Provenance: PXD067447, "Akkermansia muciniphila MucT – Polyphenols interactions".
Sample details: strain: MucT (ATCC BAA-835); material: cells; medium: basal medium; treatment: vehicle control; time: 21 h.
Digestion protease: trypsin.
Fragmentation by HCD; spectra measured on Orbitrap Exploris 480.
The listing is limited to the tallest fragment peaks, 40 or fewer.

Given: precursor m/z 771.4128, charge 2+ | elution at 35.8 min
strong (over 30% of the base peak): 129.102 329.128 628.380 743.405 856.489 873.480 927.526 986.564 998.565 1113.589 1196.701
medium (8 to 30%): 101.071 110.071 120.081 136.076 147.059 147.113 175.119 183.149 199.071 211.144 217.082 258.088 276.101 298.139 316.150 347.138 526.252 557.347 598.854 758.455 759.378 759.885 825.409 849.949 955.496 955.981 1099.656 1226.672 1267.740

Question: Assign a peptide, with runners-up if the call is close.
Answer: ESVLDAAIDAPATLR (near certain)

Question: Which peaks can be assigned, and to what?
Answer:
y1	175.119
b2-H2O	199.071
b2	217.082
b3-H2O	298.139
b3	316.150
b5-H2O	526.252
y6	628.380
y7	743.405
y8	856.489
y9	927.526
y10	998.565
y11	1113.589
y12	1226.672

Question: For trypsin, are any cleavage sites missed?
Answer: No missed cleavages.